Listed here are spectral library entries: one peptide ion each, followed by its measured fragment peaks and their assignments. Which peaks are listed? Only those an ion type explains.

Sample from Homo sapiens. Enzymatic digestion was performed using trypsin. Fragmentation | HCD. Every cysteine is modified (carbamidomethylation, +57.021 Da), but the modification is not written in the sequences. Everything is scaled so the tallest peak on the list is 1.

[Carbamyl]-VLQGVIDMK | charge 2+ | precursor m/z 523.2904
185.165 : 0.225 [VI-CO internal]
186.088 : 0.044 [QG internal]
213.160 : 0.113 [VI internal]
229.118 : 0.042 [ID internal]
242.150 : 0.217 [LQ internal]
256.166 : 0.254 [b2]
260.142 : 0.041 [y2-H2O]
261.124 : 0.038 [y2-NH3]
278.154 : 0.472 [y2]
285.156 : 0.064 [QGV internal]
299.172 : 0.084 [LQG internal]
386.705 : 0.087 [y7-H2O 2+]
393.180 : 0.303 [y3]
398.241 : 0.070 [LQGV internal]
441.244 : 0.093 [b4]
452.253 : 0.042 [y8 2+]
506.265 : 0.240 [y4]
605.334 : 0.105 [y5]
662.355 : 1.000 [y6]
772.401 : 0.142 [y7-H2O]
773.387 : 0.532 [y7-NH3]
Confidence in the match: 99%

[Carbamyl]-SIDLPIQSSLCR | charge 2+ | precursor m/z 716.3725
183.149 : 0.033 [LP-CO internal]
201.123 : 0.070 [SL internal]
211.144 : 0.029 [LP internal]
226.119 : 0.078 [b2-H2O]
229.119 : 0.042 [ID internal]
244.129 : 0.046 [b2]
246.127 : 0.063 [LC-CO internal]
274.122 : 0.093 [LC internal]
339.206 : 0.052 [PIQ internal]
341.146 : 0.011 [b3-H2O]
359.156 : 0.333 [b3]
472.243 : 0.044 [b4]
480.751 : 0.104 [y8 2+]
535.268 : 0.050 [y4]
537.292 : 0.040 [y9 2+]
622.298 : 0.098 [y5]
750.356 : 0.118 [y6]
863.440 : 0.058 [y7]
942.486 : 0.017 [y8-H2O]
943.468 : 0.028 [y8-NH3]
960.493 : 1.000 [y8]
1073.573 : 0.071 [y9]
1188.607 : 0.079 [y10]
Confidence in the match: 99%

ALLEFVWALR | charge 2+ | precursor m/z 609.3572
120.081 : 0.326 [Imm-F]
157.134 : 0.968 [a2]
158.093 : 0.076 [y1-NH3]
159.092 : 0.076 [Imm-W]
175.119 : 0.310 [y1]
185.129 : 0.734 [b2]
199.181 : 0.140 [LL-CO internal]
215.139 : 0.241 [LE-CO internal]
227.176 : 0.038 [LL internal]
243.134 : 0.412 [LE internal]
258.124 : 0.040 [WA internal]
271.178 : 0.045 [y2-NH3]
277.119 : 0.033 [EF internal]
288.204 : 0.114 [y2]
298.215 : 0.138 [b3]
342.217 : 0.029 [y3-NH3]
357.194 : 0.036 [VWA internal]
359.240 : 0.244 [y3]
376.188 : 0.148 [EFV internal]
390.203 : 0.095 [LEF internal]
528.292 : 0.094 [y4-NH3]
545.321 : 0.783 [y4]
644.392 : 0.630 [y5]
791.459 : 1.000 [y6]
902.490 : 0.095 [y7-H2O]
920.501 : 0.678 [y7]
1033.586 : 0.347 [y8]
Confidence in the match: 99%

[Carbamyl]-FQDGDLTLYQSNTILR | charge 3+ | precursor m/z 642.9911
187.144 : 0.060 [LT-CO internal]
191.082 : 0.098 [b1]
197.129 : 0.046 [LT-H2O internal]
215.139 : 0.058 [LT internal]
216.098 : 0.043 [QS internal]
244.093 : 0.061 [QD internal]
288.083 : 0.079 [DGD internal]
288.203 : 0.117 [y2]
292.129 : 0.124 [YQ internal]
302.114 : 0.050 [b2-NH3]
319.140 : 0.082 [b2]
401.168 : 0.047 [DGDL internal]
401.286 : 0.084 [y3]
407.233 : 0.065 [y7-H2O 2+]
416.143 : 0.102 [QDGD internal]
484.323 : 0.053 [y4-H2O]
502.333 : 0.130 [y4]
606.212 : 0.093 [b5]
616.379 : 0.211 [y5]
686.388 : 0.090 [y6-NH3]
703.410 : 1.000 [y6]
802.337 : 0.073 [b7-H2O]
813.458 : 0.098 [y7-H2O]
814.446 : 0.240 [y7-NH3]
831.468 : 0.759 [y7]
976.520 : 0.070 [y8-H2O]
977.505 : 0.121 [y8-NH3]
994.530 : 0.753 [y8]
1107.614 : 0.211 [y9]
1208.662 : 0.175 [y10]
Confidence in the match: 99%